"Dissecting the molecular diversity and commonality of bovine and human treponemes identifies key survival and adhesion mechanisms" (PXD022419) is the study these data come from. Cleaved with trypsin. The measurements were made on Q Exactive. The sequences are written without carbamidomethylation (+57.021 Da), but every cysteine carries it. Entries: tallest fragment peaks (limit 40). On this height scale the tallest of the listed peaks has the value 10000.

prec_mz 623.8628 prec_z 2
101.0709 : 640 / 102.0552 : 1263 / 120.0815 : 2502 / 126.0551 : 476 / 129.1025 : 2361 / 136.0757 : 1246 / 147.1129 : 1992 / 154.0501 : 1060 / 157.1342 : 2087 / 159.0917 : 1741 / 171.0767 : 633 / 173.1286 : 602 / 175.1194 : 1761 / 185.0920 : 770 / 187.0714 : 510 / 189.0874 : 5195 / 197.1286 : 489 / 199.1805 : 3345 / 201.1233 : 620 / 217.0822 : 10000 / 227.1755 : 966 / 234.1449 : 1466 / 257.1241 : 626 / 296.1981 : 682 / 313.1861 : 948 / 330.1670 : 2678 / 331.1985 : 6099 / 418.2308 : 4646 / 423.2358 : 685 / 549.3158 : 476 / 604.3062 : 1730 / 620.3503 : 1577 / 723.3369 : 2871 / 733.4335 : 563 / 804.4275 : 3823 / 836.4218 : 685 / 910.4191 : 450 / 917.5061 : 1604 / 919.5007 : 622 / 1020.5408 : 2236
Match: IITDAIAAGFVR
P(correct): 0.99
Next best: none close
Modified residues: none
Monoisotopic mass: 1245.7081 Da
Error: +2.3 ppm
Intensity explained: 19%
Cleavages seen: 6 of 11
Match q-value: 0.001
Neutral mass: 1245.711 Da
Identified fragments: 175.1194 [y1] | 549.3158 [y5] | 620.3503 [y6] | 733.4335 [y7] | 919.5007 [y9] | 1020.5408 [y10] | 227.1755 [b2] | 199.1805 [a2] | 120.0815 [imm. F]